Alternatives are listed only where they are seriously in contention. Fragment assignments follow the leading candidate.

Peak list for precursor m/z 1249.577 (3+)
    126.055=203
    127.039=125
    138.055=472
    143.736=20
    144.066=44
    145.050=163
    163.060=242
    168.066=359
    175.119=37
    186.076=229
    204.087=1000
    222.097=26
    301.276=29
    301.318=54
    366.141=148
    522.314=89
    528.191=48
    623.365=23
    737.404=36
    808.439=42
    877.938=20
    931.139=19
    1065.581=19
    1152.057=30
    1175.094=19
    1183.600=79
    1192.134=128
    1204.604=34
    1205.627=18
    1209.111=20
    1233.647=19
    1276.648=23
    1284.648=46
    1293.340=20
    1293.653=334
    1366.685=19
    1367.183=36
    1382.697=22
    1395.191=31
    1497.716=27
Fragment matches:
138.055	HexNAc fragment
144.066	HexNAc fragment
168.066	HexNAc-2H2O
175.119	y1
186.076	HexNAc-H2O
204.087	HexNAc
366.141	HexHexNAc
522.314	y4
528.191	Hex2HexNAc
623.365	y5
737.404	y6
808.439	y7
1065.581	y10
1192.134	Y0^2+
1204.604	b12
1276.648	y12-18
1293.653	Y1^2+
1366.685	Y1+Fuc^2+
1367.183	Y1+Fuc^2+ isotope
1395.191	Y2^2+
Proposed sequence: LGLSFNSISAVDN[Glycan:HexNAc2Hex5Fuc1]GSLANTPHLR as its M+1 isotope
How sure: fairly high
Also possible: none in contention
Matched intensity: 72%
Bond coverage: 7 of 22
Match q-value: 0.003
Protein's organism: Homo sapiens
Order taken from the database: L1-D12, G14-L16, P20-L22

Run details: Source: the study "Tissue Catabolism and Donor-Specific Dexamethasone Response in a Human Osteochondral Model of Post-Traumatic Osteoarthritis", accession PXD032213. Sample organism: Homo sapiens. Conditions of this sample: material: articular cartilage; clinical group: normal (Collins grade 0-1); treatment: no treatment; time: 21 days culture; medium: low-glucose phenol red-free DMEM. Proteins were digested with trypsin. Fragmentation: HCD; instrument: Q Exactive HF-X.